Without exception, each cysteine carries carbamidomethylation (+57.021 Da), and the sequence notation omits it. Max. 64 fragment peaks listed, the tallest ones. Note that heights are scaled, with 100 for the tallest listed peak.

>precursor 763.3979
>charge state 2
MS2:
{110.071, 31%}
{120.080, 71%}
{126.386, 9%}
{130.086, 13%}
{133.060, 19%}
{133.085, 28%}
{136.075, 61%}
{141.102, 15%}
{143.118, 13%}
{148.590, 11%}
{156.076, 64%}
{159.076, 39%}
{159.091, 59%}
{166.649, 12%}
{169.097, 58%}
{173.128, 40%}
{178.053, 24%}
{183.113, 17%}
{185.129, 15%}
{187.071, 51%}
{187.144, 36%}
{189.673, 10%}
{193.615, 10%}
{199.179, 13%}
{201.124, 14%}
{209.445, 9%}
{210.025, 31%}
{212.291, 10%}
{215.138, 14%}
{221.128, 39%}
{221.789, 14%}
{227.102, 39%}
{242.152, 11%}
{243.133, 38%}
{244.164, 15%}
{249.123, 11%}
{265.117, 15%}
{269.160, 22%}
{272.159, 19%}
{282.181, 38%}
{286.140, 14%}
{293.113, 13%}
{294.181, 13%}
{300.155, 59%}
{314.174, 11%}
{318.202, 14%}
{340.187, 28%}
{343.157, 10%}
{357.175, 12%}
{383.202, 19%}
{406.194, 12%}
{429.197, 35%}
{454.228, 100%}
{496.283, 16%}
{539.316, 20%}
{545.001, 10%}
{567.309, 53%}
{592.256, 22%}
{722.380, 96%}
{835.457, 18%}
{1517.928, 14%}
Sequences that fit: {"DALEYVIPELNIH": "99%"}
Calculated mass: 1524.7824 Da
Mass error: -0.8 ppm
Explained intensity: 46%
Backbone bonds with an ion: 10 of 12
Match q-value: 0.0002
Source protein: Signal-induced proliferation-associated 1-like protein 3 (Sipa1l3, G3X9J0)
Position in protein: 578-590
Taxon: Mus musculus
Neutral mass: 1524.781 Da
Stretches of unproven order: D1-A2, P8-E9
Marked peaks:
454.228 → int. PELN
722.380 → y6
156.076 → y1
136.075 → Y immonium
300.155 → b3
567.309 → int. PELNI
187.071 → b2
159.076 → a2
429.197 → b4
110.071 → H immonium
340.187 → int. IPE
592.256 → b5
269.160 → y2
383.202 → y3
272.159 → a3
835.457 → y7
496.283 → y4
357.175 → int. ELN
406.194 → int. LEY

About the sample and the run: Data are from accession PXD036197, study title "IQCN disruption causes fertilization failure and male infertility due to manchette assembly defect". The sample was sourced from Mus musculus. Conditions of this sample: strain: C57BL/6J; material: testis; time: 8 weeks of age; extract: calmodulin immunoprecipitation eluate. Protein cleavage by trypsin. Measurements were performed with Q Exactive HF as the instrument. The software merged each recognised isotope cluster into one peak at charge 1.